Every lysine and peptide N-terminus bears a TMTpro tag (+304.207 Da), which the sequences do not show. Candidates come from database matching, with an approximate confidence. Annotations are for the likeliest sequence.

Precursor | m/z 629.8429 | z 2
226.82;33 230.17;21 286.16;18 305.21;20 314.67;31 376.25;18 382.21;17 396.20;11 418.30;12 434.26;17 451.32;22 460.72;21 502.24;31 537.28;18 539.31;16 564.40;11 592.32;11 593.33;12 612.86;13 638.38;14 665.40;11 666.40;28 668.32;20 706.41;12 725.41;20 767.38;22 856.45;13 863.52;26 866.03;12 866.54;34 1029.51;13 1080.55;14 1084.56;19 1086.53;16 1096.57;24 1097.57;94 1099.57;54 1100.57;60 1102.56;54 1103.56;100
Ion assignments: [(376.25, "b1 +A"), (539.31, "b2 +Y"), (638.38, "b3 +V"), (725.41, "b4 +S"), (856.45, "b5 +M"), (1084.56, "b7 +ID"), (305.21, "cleaved tag")]
Peptide: AYVSMIDR - highly likely
Calculated mass: 1257.6712 Da
Intensity explained: 12%
Bonds covered: 6 of 7
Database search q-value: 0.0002
Source protein: MotA/TolQ/ExbB proton channel domain-containing protein (Bd1168, Q6MNS0)
Taxon: Bdellovibrio bacteriovorus
Observed mass: 1257.671 Da

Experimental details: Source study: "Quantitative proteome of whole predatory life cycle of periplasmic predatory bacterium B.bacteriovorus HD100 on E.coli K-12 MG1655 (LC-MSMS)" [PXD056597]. The sample comes from Bdellovibrio bacteriovorus HD100. Sample conditions: strain: HD100 and K-12 MG1655; material: cell pellet; genotype: wild type; medium: Ca/HEPES buffer. Proteins were digested with trypsin. Recorded on Orbitrap Fusion Lumos.